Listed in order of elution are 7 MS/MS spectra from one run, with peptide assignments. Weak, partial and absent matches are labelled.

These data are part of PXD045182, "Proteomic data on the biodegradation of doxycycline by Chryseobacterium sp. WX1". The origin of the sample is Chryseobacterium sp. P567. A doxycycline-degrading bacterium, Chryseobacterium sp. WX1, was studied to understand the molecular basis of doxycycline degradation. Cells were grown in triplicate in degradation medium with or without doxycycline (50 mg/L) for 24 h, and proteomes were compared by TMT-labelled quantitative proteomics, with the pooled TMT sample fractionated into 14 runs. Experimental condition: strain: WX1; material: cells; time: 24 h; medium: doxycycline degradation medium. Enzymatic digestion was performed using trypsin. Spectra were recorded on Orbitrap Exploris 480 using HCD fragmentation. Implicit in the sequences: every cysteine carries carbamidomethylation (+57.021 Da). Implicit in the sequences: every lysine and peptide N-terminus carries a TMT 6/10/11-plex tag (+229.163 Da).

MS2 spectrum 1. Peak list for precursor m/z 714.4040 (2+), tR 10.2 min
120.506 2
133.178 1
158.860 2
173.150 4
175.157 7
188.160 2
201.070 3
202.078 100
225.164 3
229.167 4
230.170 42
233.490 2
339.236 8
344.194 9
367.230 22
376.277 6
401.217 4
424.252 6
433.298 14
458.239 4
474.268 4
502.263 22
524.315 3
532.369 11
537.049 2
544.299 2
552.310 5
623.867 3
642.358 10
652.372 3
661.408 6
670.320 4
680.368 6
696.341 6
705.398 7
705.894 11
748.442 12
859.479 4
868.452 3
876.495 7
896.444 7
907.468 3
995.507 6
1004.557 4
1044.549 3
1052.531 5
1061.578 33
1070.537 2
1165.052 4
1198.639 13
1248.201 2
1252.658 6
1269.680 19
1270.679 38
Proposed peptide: HGQQSEVGK
Confidence in the match: 99%
Mods: only the fixed ones
Share of listed intensity explained: 45%
Cleavages seen: 8 of 8
Source protein: DUF4280 domain-containing protein (EU348_16135, A0A411DU45)
Observed mass: 1426.793 Da
Stretches of unproven order: none
Peak identities: tag ion at 230.17 | a1 at 339.24 | b1 at 367.23 | y1 at 376.28 | b2 at 424.25 | y2 at 433.30 | a3 at 524.32 | y3 at 532.37 | b3 at 552.31 | a4 at 652.37 | y4 at 661.41 | b4 at 680.37 | p-H2O++ at 705.40 | p-NH3++ at 705.89 | y5 at 748.44 | y6-NH3 at 859.48 | a6 at 868.45 | y6 at 876.50 | b6 at 896.44 | b7 at 995.51 | y7 at 1004.56 | y8-NH3 at 1044.55 | b8 at 1052.53 | y8 at 1061.58

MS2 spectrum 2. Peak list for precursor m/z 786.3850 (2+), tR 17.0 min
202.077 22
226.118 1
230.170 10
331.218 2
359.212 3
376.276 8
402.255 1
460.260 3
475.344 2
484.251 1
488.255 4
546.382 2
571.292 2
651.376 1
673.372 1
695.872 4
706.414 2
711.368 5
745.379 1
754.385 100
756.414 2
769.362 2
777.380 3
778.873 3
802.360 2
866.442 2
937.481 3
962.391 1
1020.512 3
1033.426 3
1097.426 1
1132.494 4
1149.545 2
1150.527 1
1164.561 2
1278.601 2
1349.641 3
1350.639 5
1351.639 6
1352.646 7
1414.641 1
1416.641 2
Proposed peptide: EEM[+15.9949]ACCAVK
Confidence in the match: 90%
Mods: oxidation on M3
Share of listed intensity explained: 68%
Cleavages seen: 8 of 8
Observed mass: 1570.755 Da
Stretches of unproven order: none
Peak identities: tag ion at 230.17 | a1 at 331.22 | b1 at 359.21 | y1 at 376.28 | a2 at 460.26 | y2 at 475.34 | b2 at 488.26 | y3 at 546.38 | b3-CH4SO at 571.29 | y4 at 706.41 | p-CH4SO++ at 754.39 | p-H2O++ at 777.38 | b5-CH4SO at 802.36 | y5 at 866.44 | y6 at 937.48 | b6-CH4SO at 962.39 | y7-CH4SO at 1020.51 | b7-CH4SO at 1033.43 | b7 at 1097.43 | b8-CH4SO at 1132.49

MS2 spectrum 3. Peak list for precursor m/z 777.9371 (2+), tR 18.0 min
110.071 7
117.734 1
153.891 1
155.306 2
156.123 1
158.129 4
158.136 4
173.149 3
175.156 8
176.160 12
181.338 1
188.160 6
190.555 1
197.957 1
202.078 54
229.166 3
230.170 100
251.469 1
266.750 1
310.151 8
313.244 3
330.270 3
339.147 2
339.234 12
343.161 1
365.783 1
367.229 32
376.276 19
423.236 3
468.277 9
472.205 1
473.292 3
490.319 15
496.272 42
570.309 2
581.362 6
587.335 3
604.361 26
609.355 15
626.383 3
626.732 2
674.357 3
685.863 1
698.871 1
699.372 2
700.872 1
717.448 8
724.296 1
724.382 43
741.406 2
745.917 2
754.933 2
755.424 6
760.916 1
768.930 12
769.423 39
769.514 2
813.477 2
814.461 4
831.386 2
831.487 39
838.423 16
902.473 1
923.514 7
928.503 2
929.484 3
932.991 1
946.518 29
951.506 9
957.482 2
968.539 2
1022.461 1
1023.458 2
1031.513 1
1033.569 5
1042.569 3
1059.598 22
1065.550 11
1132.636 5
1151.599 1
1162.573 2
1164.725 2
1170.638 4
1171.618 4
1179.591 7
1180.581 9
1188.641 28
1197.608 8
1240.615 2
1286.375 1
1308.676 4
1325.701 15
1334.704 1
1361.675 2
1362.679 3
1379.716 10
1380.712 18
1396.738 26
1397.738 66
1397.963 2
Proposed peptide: HEIDNLNNK
Confidence in the match: 99%
Mods: only the fixed ones
Share of listed intensity explained: 62%
Cleavages seen: 8 of 8
Observed mass: 1553.860 Da
Stretches of unproven order: none
Peak identities: immonium H at 110.07 | tag ion at 230.17 | a1 at 339.23 | internal-IDN at 343.16 | b1 at 367.23 | y1 at 376.28 | a2 at 468.28 | internal-EIDN at 472.21 | y2-NH3 at 473.29 | y2 at 490.32 | b2 at 496.27 | a3 at 581.36 | y3-NH3 at 587.34 | y3 at 604.36 | b3 at 609.36 | y4 at 717.45 | b4 at 724.38 | p-H2O++ at 768.93 | p-NH3++ at 769.42 | y5-NH3 at 814.46 | y5 at 831.49 | b5 at 838.42 | a6 at 923.51 | y6-H2O at 928.50 | y6-NH3 at 929.48 | y6 at 946.52 | b6 at 951.51 | y7-NH3 at 1042.57 | y7 at 1059.60 | b7 at 1065.55 | a8 at 1151.60 | b8-NH3 at 1162.57 | y8-H2O at 1170.64 | y8-NH3 at 1171.62 | b8 at 1179.59 | y8 at 1188.64

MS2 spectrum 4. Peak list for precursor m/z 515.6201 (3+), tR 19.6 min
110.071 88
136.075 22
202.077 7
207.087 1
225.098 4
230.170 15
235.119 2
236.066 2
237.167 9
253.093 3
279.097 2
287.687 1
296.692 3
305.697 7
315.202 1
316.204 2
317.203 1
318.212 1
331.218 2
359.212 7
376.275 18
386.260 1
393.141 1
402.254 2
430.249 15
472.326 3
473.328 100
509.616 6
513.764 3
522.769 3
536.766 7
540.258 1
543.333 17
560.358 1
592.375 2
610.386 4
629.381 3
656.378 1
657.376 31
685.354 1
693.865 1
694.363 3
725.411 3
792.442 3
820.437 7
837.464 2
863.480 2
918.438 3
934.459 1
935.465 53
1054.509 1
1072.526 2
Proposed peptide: EALNYDHPK
Confidence in the match: 99%
Mods: only the fixed ones
Share of listed intensity explained: 91%
Cleavages seen: 8 of 8
Observed mass: 1543.838 Da
Stretches of unproven order: none
Peak identities: immonium H at 110.07 | immonium Y at 136.08 | internal-DH-CO at 225.10 | tag ion at 230.17 | internal-HP at 235.12 | y2++ at 237.17 | internal-DH at 253.09 | internal-YD at 279.10 | y3++ at 305.70 | a1 at 331.22 | b1 at 359.21 | y1 at 376.28 | internal-NYD at 393.14 | a2 at 402.25 | b2 at 430.25 | y2 at 473.33 | p-H2O+++ at 509.62 | b7++ at 536.77 | b3 at 543.33 | y3-H2O at 592.38 | y3 at 610.39 | a4 at 629.38 | b4 at 657.38 | y4 at 725.41 | a5 at 792.44 | b5 at 820.44 | b6-NH3 at 918.44 | b6 at 935.47 | b7-H2O at 1054.51 | b7 at 1072.53

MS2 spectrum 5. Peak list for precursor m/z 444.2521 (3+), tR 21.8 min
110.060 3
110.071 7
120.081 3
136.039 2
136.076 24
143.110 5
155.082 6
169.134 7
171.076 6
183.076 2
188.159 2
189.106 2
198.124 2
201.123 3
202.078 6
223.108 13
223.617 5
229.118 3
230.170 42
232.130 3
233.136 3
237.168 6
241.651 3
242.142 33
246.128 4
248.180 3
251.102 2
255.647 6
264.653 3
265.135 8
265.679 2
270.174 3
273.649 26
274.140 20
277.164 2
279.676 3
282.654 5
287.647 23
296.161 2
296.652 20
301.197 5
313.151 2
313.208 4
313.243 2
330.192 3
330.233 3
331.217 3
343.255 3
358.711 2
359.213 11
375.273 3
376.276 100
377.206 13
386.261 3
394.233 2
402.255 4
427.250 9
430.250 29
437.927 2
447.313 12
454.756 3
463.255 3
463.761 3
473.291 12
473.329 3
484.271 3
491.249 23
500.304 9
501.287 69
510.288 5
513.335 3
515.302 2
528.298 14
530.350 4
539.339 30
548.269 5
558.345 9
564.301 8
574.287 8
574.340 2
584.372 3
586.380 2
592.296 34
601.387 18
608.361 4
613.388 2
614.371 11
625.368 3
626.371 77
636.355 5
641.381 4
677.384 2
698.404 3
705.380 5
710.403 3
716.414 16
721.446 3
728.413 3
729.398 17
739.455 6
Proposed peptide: M[+15.9949]NTLSYK
Confidence in the match: 99%
Mods: oxidation on M1
Share of listed intensity explained: 42%
Cleavages seen: 6 of 6
Observed mass: 1329.734 Da
Stretches of unproven order: none
Peak identities: immonium Y at 136.08 | tag ion at 230.17 | y2++ at 270.17 | y1 at 376.28 | b1 at 377.21 | b2-CH4SO at 427.25 | a2 at 463.26 | b2 at 491.25 | b3-CH4SO at 528.30 | y2 at 539.34 | a3 at 564.30 | b3-H2O at 574.29 | b3 at 592.30 | y3-H2O at 608.36 | y3 at 626.37 | b4-CH4SO at 641.38 | a4 at 677.38 | b4 at 705.38 | y4-H2O at 721.45 | b5-CH4SO at 728.41 | y4 at 739.46

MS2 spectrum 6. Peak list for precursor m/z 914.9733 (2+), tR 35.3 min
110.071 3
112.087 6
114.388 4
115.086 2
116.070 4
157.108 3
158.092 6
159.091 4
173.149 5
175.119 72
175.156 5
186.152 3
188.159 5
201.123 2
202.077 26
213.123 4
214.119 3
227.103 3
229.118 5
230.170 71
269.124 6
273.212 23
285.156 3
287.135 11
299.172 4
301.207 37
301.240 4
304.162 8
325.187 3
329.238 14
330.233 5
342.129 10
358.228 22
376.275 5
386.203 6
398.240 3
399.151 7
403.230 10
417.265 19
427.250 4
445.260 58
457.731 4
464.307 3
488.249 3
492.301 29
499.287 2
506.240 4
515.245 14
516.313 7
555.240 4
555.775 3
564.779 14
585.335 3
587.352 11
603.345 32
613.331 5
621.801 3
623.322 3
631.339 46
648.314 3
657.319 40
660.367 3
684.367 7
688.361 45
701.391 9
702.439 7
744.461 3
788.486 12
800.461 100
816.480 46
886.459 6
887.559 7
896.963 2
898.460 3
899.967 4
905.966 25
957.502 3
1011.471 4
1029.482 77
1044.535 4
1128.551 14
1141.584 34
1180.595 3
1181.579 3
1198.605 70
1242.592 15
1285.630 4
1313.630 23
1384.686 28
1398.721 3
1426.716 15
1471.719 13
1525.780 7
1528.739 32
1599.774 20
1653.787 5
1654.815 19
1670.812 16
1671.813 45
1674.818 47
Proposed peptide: AGSWGPEDVNALVER
Confidence in the match: 99%
Mods: only the fixed ones
Share of listed intensity explained: 71%
Cleavages seen: 13 of 14
Source protein: Glucose-6-phosphate 1-dehydrogenase (zwf, A0A411DHJ7)
Observed mass: 1827.932 Da
Stretches of unproven order: E7-D8
Peak identities: immonium R-NH3 at 112.09 | y1-H2O at 157.11 | y1-NH3 at 158.09 | immonium W at 159.09 | y1 at 175.12 | internal-VE-CO at 201.12 | internal-VN at 214.12 | internal-PE at 227.10 | internal-VE at 229.12 | tag ion at 230.17 | a1 at 273.21 | internal-VNA at 285.16 | y2-NH3 at 287.14 | internal-NAL at 299.17 | b1 at 301.21 | y2 at 304.16 | a2 at 330.23 | internal-PED at 342.13 | b2 at 358.23 | y3-NH3 at 386.20 | internal-VNAL at 398.24 | internal-GPED at 399.15 | y3 at 403.23 | a3 at 417.27 | b3-H2O at 427.25 | b3 at 445.26 | y4-NH3 at 499.29 | y4 at 516.31 | internal-PEDVN at 555.24 | y5 at 587.35 | a4 at 603.35 | b4-H2O at 613.33 | b4 at 631.34 | a5 at 660.37 | y6-NH3 at 684.37 | b5 at 688.36 | y6 at 701.39 | y7 at 800.46 | y8-NH3 at 898.46 | p-H2O++ at 905.97 | b8-H2O at 1011.47 | b8 at 1029.48 | y9 at 1044.54 | b9 at 1128.55 | y10 at 1141.58 | y11-H2O at 1180.60 | y11-NH3 at 1181.58 | y11 at 1198.61 | b10 at 1242.59 | a11 at 1285.63 | b11 at 1313.63 | y12 at 1384.69 | a12 at 1398.72 | b12 at 1426.72 | y13 at 1471.72 | b13 at 1525.78 | y14 at 1528.74 | b14 at 1654.82

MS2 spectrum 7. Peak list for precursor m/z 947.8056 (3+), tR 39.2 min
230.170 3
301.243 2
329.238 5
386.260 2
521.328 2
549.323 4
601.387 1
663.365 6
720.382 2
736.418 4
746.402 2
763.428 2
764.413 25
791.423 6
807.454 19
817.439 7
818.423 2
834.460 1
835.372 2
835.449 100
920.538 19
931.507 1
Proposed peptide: EVEVDSM[+15.9949]YFETPYYLEPQK
Confidence in the match: 60%
Observed mass: 2840.395 Da
Peak identities: tag ion at 230.17 | y3 at 601.39